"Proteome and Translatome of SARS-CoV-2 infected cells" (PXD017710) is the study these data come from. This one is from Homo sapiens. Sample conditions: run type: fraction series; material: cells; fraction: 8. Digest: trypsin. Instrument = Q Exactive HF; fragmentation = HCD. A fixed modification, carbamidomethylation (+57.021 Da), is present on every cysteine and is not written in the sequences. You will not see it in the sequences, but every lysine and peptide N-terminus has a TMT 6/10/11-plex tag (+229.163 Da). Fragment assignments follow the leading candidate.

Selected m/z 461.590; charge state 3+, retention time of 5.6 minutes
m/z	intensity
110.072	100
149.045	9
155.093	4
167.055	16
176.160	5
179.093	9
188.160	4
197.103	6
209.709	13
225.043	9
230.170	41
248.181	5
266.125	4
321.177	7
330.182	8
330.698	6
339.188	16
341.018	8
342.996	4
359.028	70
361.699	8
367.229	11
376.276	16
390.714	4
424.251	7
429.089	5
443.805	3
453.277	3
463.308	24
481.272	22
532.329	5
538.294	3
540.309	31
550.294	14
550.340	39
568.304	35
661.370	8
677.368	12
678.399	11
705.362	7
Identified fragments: y1 +K (376.28); y2 +S (463.31); y3 +S (550.34); y4 +Q (678.40); b1 +H (367.23); b2 +G (424.25); b3 +G (481.27); b4 +S (568.30); b5 +H (705.36); y3-H2O (532.33); y4-NH3 (661.37); y4-H2O++ (330.70); b4-H2O (550.29); a3 (453.28); a4 (540.31); a5 (677.37); HQ internal (266.13); imm. H (110.07); intact tag (230.17)
Proposed peptide: HGGSHQSSK (0.99)
Mods: only the fixed ones | Elemental formula: C52[13C]8H97N17[15N]2O18 | Calculated mass: 1381.7468 Da | Cleavages seen: 8 of 8 | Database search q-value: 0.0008 | From protein: AF4/FMR2 family member 4 (AFF4, Q9UHB7) | Protein positions: 99-107 | Stretches of unproven order: none